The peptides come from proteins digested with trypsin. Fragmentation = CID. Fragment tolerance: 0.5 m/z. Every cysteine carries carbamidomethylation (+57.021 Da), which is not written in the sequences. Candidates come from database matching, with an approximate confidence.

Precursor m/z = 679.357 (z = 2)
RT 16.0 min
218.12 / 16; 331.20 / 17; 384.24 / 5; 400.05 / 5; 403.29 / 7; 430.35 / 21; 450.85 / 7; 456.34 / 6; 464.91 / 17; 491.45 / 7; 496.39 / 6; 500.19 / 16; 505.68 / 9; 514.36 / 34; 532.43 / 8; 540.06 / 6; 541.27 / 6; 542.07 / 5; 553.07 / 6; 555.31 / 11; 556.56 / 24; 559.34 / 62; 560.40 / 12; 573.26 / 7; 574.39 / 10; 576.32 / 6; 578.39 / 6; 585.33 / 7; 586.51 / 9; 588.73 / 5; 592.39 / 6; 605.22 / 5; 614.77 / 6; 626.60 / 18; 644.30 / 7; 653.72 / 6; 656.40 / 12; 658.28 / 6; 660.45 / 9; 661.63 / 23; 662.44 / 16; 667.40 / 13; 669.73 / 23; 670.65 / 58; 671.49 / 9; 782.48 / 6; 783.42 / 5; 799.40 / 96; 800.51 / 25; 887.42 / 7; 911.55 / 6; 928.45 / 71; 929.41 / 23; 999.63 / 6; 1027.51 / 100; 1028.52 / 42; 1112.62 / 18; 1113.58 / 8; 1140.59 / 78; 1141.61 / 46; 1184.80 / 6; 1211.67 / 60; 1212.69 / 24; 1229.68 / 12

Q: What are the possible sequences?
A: ANRENVDEVIAK (99%)

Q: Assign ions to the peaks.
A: 1027.51 (b9), 799.40 (b7), 1140.59 (b10), 928.45 (b8), 559.34 (y5), 1211.67 (b11), 670.65 (parent-H2O²⁺), 1141.61 (b10 13C), 1028.52 (b9 13C), 514.36 (b9²⁺), 800.51 (b7 13C), 1212.69 (b11 13C), 929.41 (b8 13C), 430.35 (y4), 1112.62 (a10), 464.91 (b8²⁺), 331.20 (y3), 218.12 (y2), 667.40 (b6-NH3), 560.40 (y5 13C), 656.40 (y6-H2O or a6), 887.42 (y8), 585.33 (b5), 541.27 (y5-H2O), 782.48 (b7-NH3), 911.55 (b8-NH3)

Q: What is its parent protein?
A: Pyrimidine-nucleoside phosphorylase (pdp, P39142), residues 399 to 410.

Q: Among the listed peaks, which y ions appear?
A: y2, y3, y4, y5 and y8.